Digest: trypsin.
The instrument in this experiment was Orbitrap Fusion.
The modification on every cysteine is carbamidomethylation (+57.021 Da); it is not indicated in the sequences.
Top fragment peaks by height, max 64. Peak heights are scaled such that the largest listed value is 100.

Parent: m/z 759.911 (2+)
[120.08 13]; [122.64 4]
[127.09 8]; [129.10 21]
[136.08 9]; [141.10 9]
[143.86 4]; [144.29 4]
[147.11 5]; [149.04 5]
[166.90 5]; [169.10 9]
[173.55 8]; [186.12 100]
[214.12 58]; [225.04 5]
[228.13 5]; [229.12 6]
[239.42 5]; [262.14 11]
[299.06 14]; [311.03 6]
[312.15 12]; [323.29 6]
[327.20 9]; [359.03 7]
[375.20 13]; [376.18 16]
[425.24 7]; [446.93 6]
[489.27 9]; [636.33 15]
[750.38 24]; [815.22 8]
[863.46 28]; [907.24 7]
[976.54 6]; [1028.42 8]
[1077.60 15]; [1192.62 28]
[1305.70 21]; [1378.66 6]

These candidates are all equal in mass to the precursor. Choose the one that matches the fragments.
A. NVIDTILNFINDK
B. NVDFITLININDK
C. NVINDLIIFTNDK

Option A. Counting the matched b and y ions gives 13 for A, 6 for B and 7 for C.

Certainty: confident, 99%
Fragment assignments: imm. F (120.08); y1-H2O (129.10); y1 (147.11); a2 (186.12); b2 (214.12); int. LN (228.13); int. ID (229.12); y2 (262.14); b3 (327.20); int. LNF (375.20); y3 (376.18); y4 (489.27); y5 (636.33); y6 (750.38); y7 (863.46); y8 (976.54); y9 (1077.60); y10 (1192.62); y11 (1305.70)